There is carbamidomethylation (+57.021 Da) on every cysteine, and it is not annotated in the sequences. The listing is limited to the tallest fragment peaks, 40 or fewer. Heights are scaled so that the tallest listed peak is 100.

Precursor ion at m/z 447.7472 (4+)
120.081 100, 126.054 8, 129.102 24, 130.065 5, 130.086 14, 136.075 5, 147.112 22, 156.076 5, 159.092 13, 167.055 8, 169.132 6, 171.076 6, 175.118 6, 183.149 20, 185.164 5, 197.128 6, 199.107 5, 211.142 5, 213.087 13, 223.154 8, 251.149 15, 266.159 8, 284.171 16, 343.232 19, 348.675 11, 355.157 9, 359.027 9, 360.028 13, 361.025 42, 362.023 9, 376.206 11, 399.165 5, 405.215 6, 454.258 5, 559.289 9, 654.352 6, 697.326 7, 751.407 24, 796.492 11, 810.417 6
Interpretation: QSTFLHLPLPEQIHK
Confidence: highly likely
Formula: C83H130N22O22; Precursor mass error: -7.4 ppm; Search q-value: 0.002; Protein's organism: Mus musculus; Precursor neutral mass: 1786.960 Da
Fragment matches: [(120.081, "immonium F"), (129.102, "y1-H2O"), (751.407, "y6"), (147.112, "y1"), (183.149, "internal-LP-CO"), (284.171, "y2"), (251.149, "internal-LH"), (130.086, "y1-NH3"), (348.675, "b6-H2O++"), (376.206, "y6++"), (355.157, "internal-PEQ"), (559.289, "b5-H2O"), (266.159, "y2-H2O"), (223.154, "internal-LH-CO"), (697.326, "b6-NH3"), (810.417, "b7-NH3"), (654.352, "y5"), (405.215, "b7-H2O++"), (211.142, "internal-LP")]

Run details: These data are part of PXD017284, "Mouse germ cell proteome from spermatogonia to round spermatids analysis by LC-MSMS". The specimen is from Mus musculus. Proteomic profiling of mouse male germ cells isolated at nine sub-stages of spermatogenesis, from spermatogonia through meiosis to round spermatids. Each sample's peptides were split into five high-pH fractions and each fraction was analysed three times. Sample details: material: male germ cells; fraction: fraction 4. The proteins were cleaved with trypsin. MS/MS on Q Exactive HF, fragmentation by HCD.